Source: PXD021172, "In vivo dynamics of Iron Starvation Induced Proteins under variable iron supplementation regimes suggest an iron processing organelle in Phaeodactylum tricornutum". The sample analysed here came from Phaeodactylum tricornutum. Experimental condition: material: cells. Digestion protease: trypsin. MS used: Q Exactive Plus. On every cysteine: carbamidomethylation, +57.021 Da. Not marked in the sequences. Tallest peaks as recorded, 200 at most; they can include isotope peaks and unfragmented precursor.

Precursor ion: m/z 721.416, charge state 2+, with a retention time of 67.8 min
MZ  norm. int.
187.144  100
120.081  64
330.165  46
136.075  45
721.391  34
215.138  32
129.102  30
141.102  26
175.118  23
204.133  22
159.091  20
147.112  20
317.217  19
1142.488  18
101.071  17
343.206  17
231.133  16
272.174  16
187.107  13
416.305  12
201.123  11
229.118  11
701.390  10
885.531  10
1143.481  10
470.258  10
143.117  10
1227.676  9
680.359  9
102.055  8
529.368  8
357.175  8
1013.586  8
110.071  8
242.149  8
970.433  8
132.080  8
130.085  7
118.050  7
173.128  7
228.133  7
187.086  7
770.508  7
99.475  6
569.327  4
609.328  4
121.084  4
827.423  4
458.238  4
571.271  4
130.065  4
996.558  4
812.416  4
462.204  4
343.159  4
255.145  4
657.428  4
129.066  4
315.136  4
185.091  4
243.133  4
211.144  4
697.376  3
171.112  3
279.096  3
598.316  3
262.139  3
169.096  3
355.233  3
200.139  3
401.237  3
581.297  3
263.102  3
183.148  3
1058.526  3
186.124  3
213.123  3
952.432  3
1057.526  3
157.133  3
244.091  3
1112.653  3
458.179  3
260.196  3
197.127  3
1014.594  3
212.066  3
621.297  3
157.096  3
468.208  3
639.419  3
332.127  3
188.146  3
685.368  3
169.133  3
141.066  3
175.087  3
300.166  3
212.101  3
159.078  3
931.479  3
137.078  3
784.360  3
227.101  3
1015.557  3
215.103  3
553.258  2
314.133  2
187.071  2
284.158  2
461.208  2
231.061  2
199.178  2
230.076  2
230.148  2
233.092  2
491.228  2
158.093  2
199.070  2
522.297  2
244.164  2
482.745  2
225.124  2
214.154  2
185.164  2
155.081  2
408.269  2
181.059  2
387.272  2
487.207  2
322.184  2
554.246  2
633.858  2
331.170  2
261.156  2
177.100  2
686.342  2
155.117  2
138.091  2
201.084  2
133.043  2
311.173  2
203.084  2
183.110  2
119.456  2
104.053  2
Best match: TLDVQDIQLVLGK
Certainty: very strong
Calculated monoisotopic mass: 1440.8188 Da
Bonds covered: 10 of 12
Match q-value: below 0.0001
Protein match: Transcription initiation factor TFIID subunit 12 domain-containing protein (PTTT1_LOCUS25130, A0A8J9TN06)
Taxon: Phaeodactylum tricornutum
Assigned peaks:
m/z 147.112: y_1 +K
m/z 204.133: y_2 +G
m/z 317.217: y_3 +L
m/z 529.368: y_5 +LV
m/z 657.428: y_6 +Q
m/z 770.508: y_7 +I
m/z 885.531: y_8 +D
m/z 1013.586: y_9 +Q
m/z 1112.653: y_10 +V
m/z 1227.676: y_11 +D
m/z 215.138: b_2 +TL
m/z 330.165: b_3 +D
m/z 129.102: y_1-H2O
m/z 130.085: y_1-NH3
m/z 186.124: y_2-H2O
m/z 187.107: y_2-NH3
m/z 996.558: y_9-NH3
m/z 197.127: b_2-H2O
m/z 187.144: a_2
m/z 343.159: int(DVQ)
m/z 355.233: int(IQL)
m/z 357.175: int(QDI)
m/z 470.258: int(DIQL)
m/z 101.071: imm Q
m/z 188.146: a_2 isotope
m/z 331.170: b_3 isotope
m/z 1014.594: y_9 isotope